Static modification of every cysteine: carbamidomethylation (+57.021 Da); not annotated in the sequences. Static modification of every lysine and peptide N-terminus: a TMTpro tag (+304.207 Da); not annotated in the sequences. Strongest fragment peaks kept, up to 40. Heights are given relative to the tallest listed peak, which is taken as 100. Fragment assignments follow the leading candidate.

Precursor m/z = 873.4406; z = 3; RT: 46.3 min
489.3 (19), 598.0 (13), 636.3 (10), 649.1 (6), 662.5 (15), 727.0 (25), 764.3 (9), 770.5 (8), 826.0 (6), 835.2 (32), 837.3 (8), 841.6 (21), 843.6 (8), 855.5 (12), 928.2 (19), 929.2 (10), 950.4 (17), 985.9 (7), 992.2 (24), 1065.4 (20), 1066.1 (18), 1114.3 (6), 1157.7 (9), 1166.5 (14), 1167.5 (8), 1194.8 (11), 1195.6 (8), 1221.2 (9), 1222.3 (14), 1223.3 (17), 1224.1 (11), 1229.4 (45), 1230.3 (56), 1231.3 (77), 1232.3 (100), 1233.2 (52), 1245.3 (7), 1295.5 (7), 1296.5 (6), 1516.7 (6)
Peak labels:
489.3 → y4
598.0 → b5^2
636.3 → y5
662.5 → b6^2
727.0 → b7^2
764.3 → y6
770.5 → b8^2
826.0 → b9-H2O^2
835.2 → b9^2
928.2 → b11^2
950.4 → y8
985.9 → y14^2
992.2 → b12^2
1065.4 → b13^2
1166.5 → y10
1167.5 → y10 13C
1194.8 → b5
1295.5 → y11
1296.5 → y11 13C
Likeliest peptide: SEQLKEESEGEQFPGCR, probability 0.99
Modified residues: only the fixed ones; Theoretical neutral mass: 2617.2939 Da; Precursor mass error: +2.3 ppm; Bonds covered: 9 of 16; Species: Homo sapiens; Order taken from the database: S1-Q3, L4-K5, G10-E11, P14-R17

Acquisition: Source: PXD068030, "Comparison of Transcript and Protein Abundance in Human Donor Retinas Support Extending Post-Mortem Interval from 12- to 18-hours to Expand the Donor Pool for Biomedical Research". organism=Homo sapiens. Experimental condition: material: retina (macular punch inferior to fovea); mixed in multiplex: post-mortem interval 12 h and 18 h, 7 donors; fraction: high pH fraction 20% acetonitrile. Enzyme used for proteolysis: trypsin. Mass spectrometer: Orbitrap Eclipse. Fragmentation method: CID. Fragments were measured at unit resolution, so match them within 0.5 m/z.